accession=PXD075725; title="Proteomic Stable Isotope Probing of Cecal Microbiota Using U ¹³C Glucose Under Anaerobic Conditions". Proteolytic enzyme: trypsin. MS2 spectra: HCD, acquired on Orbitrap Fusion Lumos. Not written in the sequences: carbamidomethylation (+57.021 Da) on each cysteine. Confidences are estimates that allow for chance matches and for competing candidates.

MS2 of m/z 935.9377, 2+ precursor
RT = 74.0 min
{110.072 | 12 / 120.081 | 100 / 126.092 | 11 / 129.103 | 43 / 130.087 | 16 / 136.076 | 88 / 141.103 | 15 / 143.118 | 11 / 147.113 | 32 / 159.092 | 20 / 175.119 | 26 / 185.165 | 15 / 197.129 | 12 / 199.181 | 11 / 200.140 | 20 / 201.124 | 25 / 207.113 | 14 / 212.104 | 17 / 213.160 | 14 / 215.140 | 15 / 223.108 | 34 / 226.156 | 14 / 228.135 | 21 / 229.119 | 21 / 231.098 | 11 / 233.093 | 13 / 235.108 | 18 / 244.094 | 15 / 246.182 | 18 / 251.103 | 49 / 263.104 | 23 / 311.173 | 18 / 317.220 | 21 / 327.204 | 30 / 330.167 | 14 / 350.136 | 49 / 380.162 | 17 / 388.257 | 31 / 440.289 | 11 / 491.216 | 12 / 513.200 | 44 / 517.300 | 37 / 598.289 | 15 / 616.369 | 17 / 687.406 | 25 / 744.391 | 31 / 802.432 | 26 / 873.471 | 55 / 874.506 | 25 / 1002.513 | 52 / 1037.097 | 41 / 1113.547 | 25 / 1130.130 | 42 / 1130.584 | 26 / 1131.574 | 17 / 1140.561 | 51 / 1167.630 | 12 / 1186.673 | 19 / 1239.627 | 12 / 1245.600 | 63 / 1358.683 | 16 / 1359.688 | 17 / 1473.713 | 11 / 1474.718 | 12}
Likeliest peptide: YSFDLDQEADAVEAAVK
Reliability: 99%
Molecular formula: C82H123N19O31; Order not shown by the fragments: Y1-S2, D6-Q7
Fragment ions: 120.081 = immonium F | 129.103 = y1-18 | 130.087 = y1-17 | 136.076 = immonium Y | 147.113 = y1 | 201.124 = internal-DL-28 | 207.113 = internal-SF-28 | 223.108 = a2 | 229.119 = internal-DL | 233.093 = b2-18 | 235.108 = internal-SF | 244.094 = internal-DQ | 246.182 = y2 | 251.103 = b2 | 263.104 = internal-FD | 317.220 = y3 | 350.136 = internal-SFD | 380.162 = b3-18 | 388.257 = y4 | 491.216 = internal-FDLD | 513.200 = b4 | 517.300 = y5 | 616.369 = y6 | 687.406 = y7 | 802.432 = y8 | 873.471 = y9 | 1002.513 = y10 | 1113.547 = y11-17 | 1245.600 = y12 | 1358.683 = y13 | 1359.688 = y13 13C | 1473.713 = y14 | 1474.718 = y14 13C